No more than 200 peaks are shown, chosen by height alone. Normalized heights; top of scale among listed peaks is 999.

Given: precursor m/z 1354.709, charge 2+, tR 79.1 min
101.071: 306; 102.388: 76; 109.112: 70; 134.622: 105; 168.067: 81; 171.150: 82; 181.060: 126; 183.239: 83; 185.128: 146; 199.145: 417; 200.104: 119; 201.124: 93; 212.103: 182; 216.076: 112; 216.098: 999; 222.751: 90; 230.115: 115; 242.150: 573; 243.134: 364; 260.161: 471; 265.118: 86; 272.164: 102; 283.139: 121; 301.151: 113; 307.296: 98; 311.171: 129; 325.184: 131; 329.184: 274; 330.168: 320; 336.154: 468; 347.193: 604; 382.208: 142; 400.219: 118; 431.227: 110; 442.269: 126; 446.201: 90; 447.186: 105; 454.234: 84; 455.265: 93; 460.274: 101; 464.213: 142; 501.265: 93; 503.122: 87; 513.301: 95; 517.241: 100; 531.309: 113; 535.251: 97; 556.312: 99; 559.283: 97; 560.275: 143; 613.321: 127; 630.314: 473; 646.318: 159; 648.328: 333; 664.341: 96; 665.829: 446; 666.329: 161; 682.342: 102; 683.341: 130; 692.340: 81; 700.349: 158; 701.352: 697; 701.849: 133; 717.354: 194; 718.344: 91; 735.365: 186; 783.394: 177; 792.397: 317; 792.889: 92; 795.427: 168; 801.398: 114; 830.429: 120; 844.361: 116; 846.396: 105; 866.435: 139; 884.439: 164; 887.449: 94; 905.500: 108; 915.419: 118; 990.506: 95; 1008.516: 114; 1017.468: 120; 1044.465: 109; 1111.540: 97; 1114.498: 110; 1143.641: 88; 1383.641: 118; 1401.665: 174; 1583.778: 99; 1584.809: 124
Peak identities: 260.161 (y2); 347.193 (y3); 460.274 (y4); 531.309 (y5); 795.427 (y7); 199.145 (b2); 455.265 (b5); 556.312 (b6); 613.321 (b7); 700.349 (b8); 801.398 (b9); 1017.468 (b11); 1401.665 (b15); 242.150 (y2-H2O); 243.134 (y2-NH3); 329.184 (y3-H2O); 330.168 (y3-NH3); 442.269 (y4-H2O); 513.301 (y5-H2O); 682.342 (b8-H2O); 683.341 (b8-NH3); 783.394 (b9-H2O); 884.439 (b10-H2O); 1383.641 (b15-H2O); 1583.778 (b17-H2O); 171.150 (a2); 216.098 (internal GTG); 283.139 (internal AQT-H2O); 301.151 (internal AQT); 336.154 (internal TYA); 400.219 (internal SIAQ); 464.213 (internal AQTY); 101.071 (imm(Q))
Proposed sequence: VVAQGTGSTTDLEAALSIAQTYALSQL (confidence 0.99)
Formula: C117H194N30O43
Monoisotopic mass: 2707.3916 Da
Cleavages seen: 13 of 26
Protein match: Alanine--tRNA ligase, mitochondrial (AARS2, Q5JTZ9)
Residues: 959-985
Species: Homo sapiens
Neutral mass: 2707.403 Da

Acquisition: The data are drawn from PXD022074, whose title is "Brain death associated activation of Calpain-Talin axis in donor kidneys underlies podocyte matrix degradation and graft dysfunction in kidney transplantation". Sample: Homo sapiens. Sample details: run type: fraction series; material: kidney cortex biopsy, pooled; fraction: gel slice 08. Proteins were proteolysed with trypsin. Tandem mass spectra were obtained on Q Exactive HF.